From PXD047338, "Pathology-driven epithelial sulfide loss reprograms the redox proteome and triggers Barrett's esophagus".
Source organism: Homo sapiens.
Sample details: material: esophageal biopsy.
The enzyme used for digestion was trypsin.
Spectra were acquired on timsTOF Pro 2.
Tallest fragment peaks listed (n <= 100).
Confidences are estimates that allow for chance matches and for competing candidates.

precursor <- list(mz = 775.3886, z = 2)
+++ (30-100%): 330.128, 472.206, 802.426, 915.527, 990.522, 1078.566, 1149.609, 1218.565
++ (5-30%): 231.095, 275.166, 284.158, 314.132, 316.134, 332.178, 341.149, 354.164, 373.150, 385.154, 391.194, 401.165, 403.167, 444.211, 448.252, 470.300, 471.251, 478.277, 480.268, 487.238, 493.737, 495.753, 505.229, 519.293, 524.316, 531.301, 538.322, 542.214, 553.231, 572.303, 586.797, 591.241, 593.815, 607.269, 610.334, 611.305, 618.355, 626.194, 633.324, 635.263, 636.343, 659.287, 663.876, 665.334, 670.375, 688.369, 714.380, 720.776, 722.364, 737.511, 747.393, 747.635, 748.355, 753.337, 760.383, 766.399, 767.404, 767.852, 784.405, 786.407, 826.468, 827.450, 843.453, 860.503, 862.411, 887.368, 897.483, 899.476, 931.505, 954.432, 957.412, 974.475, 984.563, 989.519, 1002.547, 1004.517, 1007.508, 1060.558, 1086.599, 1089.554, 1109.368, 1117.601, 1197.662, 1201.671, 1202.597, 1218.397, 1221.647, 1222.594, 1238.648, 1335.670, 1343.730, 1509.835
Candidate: DVDAAYLNKVELEA, 0.99
Formula: C68H108N16O25; Mass error: -2.9 ppm; Protein match: Keratin, type II cytoskeletal 4 (KRT4, P19013); Protein's organism: Homo sapiens; Stretches of unproven order: D1-V2, L12-A14
Peaks accounted for:
* 330.128 = b(3)
* 332.178 = y(3)
* 391.194 = internal YLN
* 401.165 = b(4)
* 471.251 = internal NKVE
* 472.206 = b(5)
* 487.238 = b(9)-17^2
* 495.753 = b(9)^2
* 519.293 = internal YLNK
* 607.269 = a(6)
* 635.263 = b(6)
* 670.375 = y(6)-18
* 722.364 = b(13)-17^2
* 748.355 = b(7)
* 766.399 = p-18^2
* 784.405 = y(7)-18
* 802.426 = y(7)
* 862.411 = b(8)
* 915.527 = y(8)
* 1060.558 = y(9)-18
* 1078.566 = y(9)
* 1089.554 = b(10)
* 1149.609 = y(10)
* 1335.670 = y(12)